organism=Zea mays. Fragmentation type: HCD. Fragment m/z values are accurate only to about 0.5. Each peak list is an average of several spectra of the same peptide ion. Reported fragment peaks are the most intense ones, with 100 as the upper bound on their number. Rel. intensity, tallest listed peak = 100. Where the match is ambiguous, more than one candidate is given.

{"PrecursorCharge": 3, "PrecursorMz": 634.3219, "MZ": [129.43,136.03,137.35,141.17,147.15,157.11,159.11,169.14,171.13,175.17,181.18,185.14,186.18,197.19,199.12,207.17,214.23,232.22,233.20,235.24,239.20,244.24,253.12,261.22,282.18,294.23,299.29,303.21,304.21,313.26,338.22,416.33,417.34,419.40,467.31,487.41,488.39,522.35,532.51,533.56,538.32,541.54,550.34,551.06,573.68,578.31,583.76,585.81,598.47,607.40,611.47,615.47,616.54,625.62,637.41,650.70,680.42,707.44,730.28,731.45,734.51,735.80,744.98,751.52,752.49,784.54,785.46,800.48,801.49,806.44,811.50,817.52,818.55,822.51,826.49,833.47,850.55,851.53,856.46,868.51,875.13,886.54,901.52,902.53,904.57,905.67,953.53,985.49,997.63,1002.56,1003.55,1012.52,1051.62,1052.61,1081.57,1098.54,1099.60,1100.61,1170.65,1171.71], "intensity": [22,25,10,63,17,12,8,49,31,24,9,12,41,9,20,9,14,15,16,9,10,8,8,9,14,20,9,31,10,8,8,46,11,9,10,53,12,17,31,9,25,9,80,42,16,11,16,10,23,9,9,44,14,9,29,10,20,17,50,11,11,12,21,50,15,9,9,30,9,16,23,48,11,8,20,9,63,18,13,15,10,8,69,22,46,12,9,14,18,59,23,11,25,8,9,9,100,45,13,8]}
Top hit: NVVTHEAVFSSDQALAGR
Chance of being right: 99%
Not ruled out: none in contention
PTMs: none | Calculated monoisotopic mass: 1899.9439 Da | Bonds covered: 13 of 17
Peaks accounted for: y1 at 175.17, a2 at 186.18, b2-17 at 197.19, b2 at 214.23, y2 at 232.22, y3 at 303.21, b3 at 313.26, y4 at 416.33, y4 M+1 at 417.34, y5 at 487.41, y5 M+1 at 488.39, y6-17 at 598.47, y12^2 at 611.47, y6 at 615.47, y6 M+1 at 616.54, b6 at 680.42, b7 at 751.52, b7 M+1 at 752.49, y8 at 817.52, y8 M+1 at 818.55, a8 at 822.51, b8-17 at 833.47, b8 at 850.55, b8 M+1 at 851.53, y9 at 904.57, y9 M+1 at 905.67, b9 at 997.63, y10 at 1051.62, y10 M+1 at 1052.61